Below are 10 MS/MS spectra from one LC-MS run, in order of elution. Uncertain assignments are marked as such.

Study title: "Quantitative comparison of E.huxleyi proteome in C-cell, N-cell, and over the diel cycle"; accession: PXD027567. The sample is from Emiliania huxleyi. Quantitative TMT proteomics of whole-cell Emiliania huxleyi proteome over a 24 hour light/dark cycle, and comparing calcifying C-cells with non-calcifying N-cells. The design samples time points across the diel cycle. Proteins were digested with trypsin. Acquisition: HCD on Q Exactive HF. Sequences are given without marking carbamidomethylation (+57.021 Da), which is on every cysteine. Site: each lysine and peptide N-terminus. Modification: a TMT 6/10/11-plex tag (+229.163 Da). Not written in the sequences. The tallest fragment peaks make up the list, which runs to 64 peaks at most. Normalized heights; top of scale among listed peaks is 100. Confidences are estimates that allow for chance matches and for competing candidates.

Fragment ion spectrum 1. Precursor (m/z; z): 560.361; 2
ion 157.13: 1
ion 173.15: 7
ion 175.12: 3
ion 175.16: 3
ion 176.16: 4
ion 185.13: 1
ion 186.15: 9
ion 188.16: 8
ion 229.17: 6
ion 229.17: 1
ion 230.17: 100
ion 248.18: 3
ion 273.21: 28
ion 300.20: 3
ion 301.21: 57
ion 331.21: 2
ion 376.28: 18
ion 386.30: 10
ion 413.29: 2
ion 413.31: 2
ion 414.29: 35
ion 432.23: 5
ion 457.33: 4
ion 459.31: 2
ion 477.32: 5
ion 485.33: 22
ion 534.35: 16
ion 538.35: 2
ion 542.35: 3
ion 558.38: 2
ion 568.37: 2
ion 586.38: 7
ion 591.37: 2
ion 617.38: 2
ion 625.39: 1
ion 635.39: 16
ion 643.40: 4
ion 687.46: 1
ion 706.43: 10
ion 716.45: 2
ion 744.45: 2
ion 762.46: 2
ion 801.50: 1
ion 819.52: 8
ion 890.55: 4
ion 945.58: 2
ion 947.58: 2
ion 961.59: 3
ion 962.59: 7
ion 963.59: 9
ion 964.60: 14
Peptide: AIATGTK
Match probability: 70%
Peak annotations: 230.17 intact tag, 301.21 b1, 414.29 b2, 273.21 a1, 485.33 b3, 376.28 y1, 534.35 y3, 635.39 y4, 706.43 y5, 386.30 a2, 819.52 y6, 586.38 b4, 477.32 y2, 643.40 b5, 457.33 a3, 744.45 b6, 716.45 a6, 459.31 y2-18, 558.38 a4, 617.38 y4-18, 568.37 b4-18, 625.39 b5-18, 185.13 internal IA, 157.13 internal IA-28, 801.50 y6-18

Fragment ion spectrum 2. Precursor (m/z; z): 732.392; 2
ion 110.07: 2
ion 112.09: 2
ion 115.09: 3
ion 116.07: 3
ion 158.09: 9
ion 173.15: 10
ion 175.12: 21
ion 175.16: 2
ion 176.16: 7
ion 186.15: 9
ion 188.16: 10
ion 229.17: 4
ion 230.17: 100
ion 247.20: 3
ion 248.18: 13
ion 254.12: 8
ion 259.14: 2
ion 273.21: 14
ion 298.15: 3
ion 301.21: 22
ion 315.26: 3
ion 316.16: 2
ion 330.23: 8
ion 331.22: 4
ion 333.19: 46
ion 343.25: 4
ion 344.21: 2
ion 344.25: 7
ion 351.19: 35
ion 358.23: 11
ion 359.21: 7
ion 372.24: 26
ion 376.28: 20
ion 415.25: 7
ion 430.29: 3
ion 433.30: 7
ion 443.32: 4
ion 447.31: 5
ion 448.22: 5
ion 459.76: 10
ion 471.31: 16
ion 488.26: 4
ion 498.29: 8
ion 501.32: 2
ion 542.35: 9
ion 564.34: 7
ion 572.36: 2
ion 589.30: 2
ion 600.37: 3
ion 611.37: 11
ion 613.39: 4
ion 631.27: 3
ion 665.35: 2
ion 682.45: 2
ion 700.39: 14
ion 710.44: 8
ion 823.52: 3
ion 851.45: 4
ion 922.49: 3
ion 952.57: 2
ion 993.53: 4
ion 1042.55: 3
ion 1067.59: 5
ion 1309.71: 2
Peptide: QGM(+15.99)LVLEDGTR
Match probability: 70%
Peak annotations: 230.17 intact tag, 333.19 y3, 175.12 y1, 700.39 parent-64^2, 358.23 b1, 611.37 b4-64, 158.09 y1-17, 498.29 b3-64, 710.44 b5-64, 330.23 a1, 415.25 b2, 1067.59 b8-64, 448.22 y4, 823.52 b6-64, 1042.55 y10-64, 316.16 y3-17, 112.09 immonium R-17, 952.57 b7-64, 259.14 y2-17

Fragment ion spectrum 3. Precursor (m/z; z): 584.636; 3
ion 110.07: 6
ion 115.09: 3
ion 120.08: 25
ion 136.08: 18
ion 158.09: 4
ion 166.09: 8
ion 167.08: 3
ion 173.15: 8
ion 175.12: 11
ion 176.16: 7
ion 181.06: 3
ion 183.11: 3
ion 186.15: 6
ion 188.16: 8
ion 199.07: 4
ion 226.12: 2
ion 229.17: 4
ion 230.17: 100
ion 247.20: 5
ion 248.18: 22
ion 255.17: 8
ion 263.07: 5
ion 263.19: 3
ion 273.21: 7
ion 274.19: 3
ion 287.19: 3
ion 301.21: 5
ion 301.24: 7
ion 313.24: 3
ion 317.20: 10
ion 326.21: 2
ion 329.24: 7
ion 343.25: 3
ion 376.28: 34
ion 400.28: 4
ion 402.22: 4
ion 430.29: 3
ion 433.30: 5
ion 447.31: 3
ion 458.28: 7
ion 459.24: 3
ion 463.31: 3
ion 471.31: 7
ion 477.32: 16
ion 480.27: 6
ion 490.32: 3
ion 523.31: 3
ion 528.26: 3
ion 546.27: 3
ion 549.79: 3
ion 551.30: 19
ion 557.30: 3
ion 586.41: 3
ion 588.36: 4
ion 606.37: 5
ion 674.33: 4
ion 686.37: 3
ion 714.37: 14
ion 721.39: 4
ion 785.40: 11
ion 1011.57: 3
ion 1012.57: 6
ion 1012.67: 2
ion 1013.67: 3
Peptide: SYAYAVM(+15.99)DETK
Match probability: 99%
Peak annotations: 230.17 intact tag, 376.28 y1, 551.30 b3, 136.08 immonium Y, 477.32 y2, 714.37 b4, 785.40 b5, 317.20 b1, 480.27 b2, 606.37 y3, 588.36 y3-18, 721.39 y4, 686.37 a4, 523.31 a3

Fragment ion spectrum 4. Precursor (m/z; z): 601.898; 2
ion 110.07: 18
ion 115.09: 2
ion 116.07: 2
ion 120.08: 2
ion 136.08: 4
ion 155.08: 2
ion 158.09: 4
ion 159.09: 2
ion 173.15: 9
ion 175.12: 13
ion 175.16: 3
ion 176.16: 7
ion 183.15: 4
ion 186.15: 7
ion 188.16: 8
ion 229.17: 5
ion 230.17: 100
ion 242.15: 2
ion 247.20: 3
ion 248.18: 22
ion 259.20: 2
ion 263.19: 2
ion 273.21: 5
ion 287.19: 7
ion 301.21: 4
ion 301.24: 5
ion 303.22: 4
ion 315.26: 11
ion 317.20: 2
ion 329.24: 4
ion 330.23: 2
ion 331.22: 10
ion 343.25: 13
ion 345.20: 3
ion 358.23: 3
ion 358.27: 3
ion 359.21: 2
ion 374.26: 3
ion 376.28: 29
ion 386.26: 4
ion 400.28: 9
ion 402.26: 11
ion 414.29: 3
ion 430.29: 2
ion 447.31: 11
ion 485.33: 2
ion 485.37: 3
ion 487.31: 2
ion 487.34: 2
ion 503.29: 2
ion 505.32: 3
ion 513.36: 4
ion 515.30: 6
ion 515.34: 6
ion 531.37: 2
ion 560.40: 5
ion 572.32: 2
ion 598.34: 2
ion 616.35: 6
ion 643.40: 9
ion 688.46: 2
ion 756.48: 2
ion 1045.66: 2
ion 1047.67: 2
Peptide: TALQLAK
Match probability: 40%
Alternatives: TALQIAK - 40%
Peak annotations (top candidate): 230.17 intact tag, 376.28 y1, 402.26 b2, 447.31 y2, 331.22 b1, 643.40 b4, 515.34 b3, 560.40 y3, 303.22 a1, 374.26 a2, 358.27 y1-18, 756.48 b5, 487.34 a3, 688.46 y4, 430.29 y2-17

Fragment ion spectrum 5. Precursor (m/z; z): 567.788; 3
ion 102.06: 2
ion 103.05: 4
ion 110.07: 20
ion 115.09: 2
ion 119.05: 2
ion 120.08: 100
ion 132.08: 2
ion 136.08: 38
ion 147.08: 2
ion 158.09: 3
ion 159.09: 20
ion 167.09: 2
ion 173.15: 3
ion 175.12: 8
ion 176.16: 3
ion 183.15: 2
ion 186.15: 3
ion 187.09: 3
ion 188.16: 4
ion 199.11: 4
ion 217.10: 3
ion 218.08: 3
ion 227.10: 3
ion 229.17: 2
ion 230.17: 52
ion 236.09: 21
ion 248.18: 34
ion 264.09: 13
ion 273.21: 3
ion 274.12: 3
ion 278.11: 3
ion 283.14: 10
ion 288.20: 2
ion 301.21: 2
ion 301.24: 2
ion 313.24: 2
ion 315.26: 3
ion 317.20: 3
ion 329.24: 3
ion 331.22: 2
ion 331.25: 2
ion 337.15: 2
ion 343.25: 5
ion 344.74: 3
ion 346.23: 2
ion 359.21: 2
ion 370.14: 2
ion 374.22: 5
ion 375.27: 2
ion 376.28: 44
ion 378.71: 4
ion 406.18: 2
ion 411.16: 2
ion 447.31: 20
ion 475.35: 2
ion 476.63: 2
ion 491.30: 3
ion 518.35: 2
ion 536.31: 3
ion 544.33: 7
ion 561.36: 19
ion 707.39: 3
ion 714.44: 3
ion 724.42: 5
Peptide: unknown

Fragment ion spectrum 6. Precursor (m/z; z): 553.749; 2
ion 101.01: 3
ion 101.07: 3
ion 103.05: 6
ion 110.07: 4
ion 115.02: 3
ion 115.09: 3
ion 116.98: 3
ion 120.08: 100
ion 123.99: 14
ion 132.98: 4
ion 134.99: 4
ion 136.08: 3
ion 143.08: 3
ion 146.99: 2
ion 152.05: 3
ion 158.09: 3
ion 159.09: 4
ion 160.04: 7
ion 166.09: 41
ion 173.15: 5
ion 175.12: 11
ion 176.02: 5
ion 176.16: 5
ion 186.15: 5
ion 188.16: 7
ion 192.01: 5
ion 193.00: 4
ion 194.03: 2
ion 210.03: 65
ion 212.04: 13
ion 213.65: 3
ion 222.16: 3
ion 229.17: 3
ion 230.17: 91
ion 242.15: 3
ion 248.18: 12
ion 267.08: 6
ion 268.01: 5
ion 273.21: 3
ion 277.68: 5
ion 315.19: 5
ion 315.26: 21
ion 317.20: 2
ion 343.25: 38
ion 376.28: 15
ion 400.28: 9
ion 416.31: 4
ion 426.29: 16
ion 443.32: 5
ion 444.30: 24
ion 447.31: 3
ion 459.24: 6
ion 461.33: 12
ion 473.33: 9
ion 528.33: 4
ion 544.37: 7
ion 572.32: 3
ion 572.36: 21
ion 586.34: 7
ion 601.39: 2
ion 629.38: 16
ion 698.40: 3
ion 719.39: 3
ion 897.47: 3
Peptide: no reliable match

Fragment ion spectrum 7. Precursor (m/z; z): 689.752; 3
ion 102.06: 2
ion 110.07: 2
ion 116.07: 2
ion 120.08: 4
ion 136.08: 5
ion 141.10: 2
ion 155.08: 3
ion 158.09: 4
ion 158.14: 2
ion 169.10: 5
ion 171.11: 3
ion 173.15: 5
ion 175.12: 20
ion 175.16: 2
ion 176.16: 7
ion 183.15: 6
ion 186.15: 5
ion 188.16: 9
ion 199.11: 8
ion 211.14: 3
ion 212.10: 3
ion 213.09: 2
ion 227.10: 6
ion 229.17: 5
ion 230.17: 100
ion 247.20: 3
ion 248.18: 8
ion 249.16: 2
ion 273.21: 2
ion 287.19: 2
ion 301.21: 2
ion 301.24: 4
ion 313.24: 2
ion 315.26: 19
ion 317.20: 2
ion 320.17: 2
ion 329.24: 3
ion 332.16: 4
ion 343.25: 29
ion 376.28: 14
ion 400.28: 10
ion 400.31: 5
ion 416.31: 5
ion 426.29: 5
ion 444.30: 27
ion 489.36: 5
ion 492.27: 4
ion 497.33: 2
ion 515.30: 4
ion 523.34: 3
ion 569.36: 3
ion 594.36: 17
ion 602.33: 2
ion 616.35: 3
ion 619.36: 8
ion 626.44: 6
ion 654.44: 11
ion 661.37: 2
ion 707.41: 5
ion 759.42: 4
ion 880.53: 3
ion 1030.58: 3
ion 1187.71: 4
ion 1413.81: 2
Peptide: LTPLPEPNKPAYLR
Match probability: 90%
Peak annotations: 230.17 intact tag, 343.25 b1, 444.30 b2, 175.12 y1, 315.26 a1, 594.36 y8^2, 654.44 b4, 619.36 y5, 626.44 a4, 136.08 immonium Y, 416.31 a2, 707.41 y10^2, 426.29 b2-18, 158.09 y1-17, 332.16 internal PAY, 1187.71 y8, 569.36 internal PNK, 880.53 b6, 523.34 b3-18, 1413.81 y10, 602.33 y5-17, 102.06 immonium E

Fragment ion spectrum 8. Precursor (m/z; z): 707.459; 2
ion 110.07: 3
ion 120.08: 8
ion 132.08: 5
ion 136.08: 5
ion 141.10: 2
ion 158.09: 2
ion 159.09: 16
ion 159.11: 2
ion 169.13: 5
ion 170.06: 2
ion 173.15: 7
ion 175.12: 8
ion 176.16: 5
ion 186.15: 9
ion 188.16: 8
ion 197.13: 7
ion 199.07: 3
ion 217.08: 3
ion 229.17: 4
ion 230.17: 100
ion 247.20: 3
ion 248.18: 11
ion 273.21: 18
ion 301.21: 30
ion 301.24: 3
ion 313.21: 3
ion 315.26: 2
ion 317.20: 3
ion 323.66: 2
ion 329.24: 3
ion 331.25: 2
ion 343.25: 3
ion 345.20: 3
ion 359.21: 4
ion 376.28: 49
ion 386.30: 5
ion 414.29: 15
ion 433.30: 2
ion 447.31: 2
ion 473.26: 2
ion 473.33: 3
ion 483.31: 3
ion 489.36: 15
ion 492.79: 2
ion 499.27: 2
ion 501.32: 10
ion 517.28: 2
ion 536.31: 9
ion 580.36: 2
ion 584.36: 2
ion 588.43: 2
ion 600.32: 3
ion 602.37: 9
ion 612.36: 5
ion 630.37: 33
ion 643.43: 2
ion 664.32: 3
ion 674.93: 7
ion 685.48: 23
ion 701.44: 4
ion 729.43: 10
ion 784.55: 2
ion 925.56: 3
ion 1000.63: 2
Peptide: not identified

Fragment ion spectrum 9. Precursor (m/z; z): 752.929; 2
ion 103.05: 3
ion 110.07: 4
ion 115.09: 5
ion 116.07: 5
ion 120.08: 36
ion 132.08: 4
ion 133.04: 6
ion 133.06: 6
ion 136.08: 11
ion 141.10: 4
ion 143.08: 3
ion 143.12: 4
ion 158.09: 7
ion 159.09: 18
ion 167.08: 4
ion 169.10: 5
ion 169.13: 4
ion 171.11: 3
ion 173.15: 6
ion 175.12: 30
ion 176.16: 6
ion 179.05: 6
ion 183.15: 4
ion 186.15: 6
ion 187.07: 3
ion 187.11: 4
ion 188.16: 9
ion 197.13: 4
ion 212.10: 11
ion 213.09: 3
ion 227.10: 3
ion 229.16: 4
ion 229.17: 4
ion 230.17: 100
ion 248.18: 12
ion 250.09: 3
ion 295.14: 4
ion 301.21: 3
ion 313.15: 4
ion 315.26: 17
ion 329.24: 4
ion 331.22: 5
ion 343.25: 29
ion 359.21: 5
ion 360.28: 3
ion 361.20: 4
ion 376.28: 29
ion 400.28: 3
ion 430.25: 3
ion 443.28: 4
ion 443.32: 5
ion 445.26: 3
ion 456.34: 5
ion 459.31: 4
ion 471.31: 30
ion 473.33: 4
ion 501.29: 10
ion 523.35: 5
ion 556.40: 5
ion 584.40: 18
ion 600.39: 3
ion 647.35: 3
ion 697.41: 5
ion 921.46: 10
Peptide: not identified

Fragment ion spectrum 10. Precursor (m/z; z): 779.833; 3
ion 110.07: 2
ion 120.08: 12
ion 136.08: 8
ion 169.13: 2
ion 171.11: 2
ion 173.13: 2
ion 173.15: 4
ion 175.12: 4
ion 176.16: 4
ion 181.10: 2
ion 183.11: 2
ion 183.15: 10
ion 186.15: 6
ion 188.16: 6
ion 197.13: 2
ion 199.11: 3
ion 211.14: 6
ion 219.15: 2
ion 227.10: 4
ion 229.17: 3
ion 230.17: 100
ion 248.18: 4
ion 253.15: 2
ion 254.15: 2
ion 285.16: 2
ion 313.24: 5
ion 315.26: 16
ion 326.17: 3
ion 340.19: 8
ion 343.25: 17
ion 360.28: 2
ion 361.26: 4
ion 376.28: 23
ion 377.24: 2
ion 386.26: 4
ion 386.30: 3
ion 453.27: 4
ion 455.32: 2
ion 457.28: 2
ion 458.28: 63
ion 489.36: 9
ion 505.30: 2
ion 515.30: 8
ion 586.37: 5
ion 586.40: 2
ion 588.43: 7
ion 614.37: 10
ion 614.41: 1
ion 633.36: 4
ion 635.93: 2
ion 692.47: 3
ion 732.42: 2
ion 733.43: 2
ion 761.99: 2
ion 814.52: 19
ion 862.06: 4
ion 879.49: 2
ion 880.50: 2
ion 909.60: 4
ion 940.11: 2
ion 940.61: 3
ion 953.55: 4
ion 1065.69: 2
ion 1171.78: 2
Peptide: no confident match